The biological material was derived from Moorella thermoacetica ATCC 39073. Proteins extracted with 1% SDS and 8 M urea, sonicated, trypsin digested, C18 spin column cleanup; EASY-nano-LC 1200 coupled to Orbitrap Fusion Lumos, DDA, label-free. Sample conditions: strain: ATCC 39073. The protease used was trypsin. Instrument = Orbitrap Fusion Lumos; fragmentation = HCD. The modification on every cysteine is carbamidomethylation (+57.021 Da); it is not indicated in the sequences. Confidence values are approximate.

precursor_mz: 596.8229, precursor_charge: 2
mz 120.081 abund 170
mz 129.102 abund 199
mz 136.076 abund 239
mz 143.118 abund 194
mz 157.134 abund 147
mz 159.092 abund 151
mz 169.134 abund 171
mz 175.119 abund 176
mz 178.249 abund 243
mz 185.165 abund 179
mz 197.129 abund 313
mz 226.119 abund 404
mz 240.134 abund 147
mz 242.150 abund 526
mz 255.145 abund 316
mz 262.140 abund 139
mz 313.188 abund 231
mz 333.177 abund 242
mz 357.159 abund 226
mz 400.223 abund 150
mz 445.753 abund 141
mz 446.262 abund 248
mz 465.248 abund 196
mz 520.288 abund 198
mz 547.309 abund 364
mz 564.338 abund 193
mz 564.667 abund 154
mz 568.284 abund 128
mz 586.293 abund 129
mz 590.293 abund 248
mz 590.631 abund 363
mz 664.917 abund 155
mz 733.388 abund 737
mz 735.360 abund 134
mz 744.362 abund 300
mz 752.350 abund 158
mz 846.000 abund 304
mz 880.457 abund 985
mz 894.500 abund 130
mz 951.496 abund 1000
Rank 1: GAIAFWTLADK
Confidence: secure, 99%
Calculated mass: 1191.6288 Da | Precursor mass error: +2.0 ppm | Intensity explained: 46% | Neutral mass: 1191.631 Da | Specificity: one end was not made by the enzyme
Peak assignments: imm. F at 120.081, y1-H2O at 129.102, imm. W at 159.092, b3 at 242.150, y2 at 262.140, b4 at 313.188, y3 at 333.177, y4 at 446.262, y5 at 547.309, y6 at 733.388, y7 at 880.457, y8 at 951.496